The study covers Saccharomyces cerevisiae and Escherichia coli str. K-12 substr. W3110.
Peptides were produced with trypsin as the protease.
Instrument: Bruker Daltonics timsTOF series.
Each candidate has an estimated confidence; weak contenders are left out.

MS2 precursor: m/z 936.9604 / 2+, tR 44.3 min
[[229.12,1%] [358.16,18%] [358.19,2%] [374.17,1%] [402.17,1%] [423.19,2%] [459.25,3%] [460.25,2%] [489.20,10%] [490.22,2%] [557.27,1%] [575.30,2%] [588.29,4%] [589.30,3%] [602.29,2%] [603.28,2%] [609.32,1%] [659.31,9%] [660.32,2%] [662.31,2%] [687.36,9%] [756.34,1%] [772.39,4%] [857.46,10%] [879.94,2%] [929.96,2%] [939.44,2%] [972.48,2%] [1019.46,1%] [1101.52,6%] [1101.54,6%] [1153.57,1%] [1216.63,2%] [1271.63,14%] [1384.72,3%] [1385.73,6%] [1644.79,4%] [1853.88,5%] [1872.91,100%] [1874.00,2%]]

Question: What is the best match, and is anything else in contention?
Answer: DIEMIGIEDGIVEFHR
Posterior probability: 99%
Other possibilities: nothing close

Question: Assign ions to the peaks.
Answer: 1872.91 = precursor; 358.16 = b(3); 1271.63 = y(11); 489.20 = b(4); 857.46 = y(7); 659.31 = b(6); 687.36 = y(5); 1101.54 = y(9); 772.39 = b(7); 1644.79 = y(14); 588.29 = y(4); 459.25 = y(3); 1384.72 = y(12); 972.48 = y(8); 602.29 = b(5); 229.12 = b(2); 374.17 = internal IEM

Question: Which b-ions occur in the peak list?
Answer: b2, b3, b4, b5, b6 and b7.

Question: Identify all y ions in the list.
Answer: y3, y4, y5, y7, y8, y9, y11, y12 and y14.

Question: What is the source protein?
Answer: Metal-binding protein ZinT (zinT, P76344, Escherichia coli), residues 104 to 119.